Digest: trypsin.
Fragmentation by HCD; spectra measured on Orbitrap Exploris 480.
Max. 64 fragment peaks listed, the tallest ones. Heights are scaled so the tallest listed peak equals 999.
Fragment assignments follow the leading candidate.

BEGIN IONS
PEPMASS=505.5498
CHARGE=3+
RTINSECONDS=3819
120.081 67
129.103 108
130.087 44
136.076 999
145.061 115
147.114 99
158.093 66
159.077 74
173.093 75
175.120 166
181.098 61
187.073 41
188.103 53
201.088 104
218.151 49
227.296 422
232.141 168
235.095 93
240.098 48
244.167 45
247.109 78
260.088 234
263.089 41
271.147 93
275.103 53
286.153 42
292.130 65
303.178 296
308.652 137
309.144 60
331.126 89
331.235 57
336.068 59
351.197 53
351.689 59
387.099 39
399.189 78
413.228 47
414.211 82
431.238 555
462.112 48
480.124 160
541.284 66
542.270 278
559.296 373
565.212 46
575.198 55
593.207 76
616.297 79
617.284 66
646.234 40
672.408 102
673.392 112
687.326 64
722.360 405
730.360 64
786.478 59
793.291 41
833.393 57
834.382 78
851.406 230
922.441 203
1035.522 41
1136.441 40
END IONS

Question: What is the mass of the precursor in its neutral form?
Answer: Neutral mass = 3 × (m/z − 1.00728) = 1513.628 Da.

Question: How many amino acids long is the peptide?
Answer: Length: 14 residues.

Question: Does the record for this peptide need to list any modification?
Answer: Yes, the peptide carries methylthio (MMTS) blocking on C5.

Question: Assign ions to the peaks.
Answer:
y1: 175.12
y2: 232.14
y3: 303.18
y4: 431.24
y5: 559.30
y6: 722.36
y7: 851.41
y8: 922.44
y9: 1035.52
b2: 145.06
b3: 260.09
b4: 331.13
b5: 480.12
b6: 593.21
b8: 793.29
y1-NH3: 158.09
y3-NH3: 286.15
y4-H2O: 413.23
y4-NH3: 414.21
y5-NH3: 542.27
y7-H2O: 833.39
y7-NH3: 834.38
b5-H2O: 462.11
b6-H2O: 575.20
b7-H2O: 646.23
a6: 565.21
int DA-CO: 159.08
int AE-CO: 173.09
int DA: 187.07
int AE: 201.09
int C(mmts)I-CO: 235.10
int C(mmts)I: 263.09
int YQ: 292.13
int DAC(mmts): 336.07
immonium Y: 136.08

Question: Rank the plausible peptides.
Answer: SGDAC(mmts)IAEYQQAGR
Reliability: 99%

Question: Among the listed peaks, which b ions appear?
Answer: b2, b3, b4, b5, b6 and b8.

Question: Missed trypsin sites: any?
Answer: There are none.

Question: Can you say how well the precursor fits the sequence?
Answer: The deviation from the calculated m/z of 505.5503 is -0.9 ppm.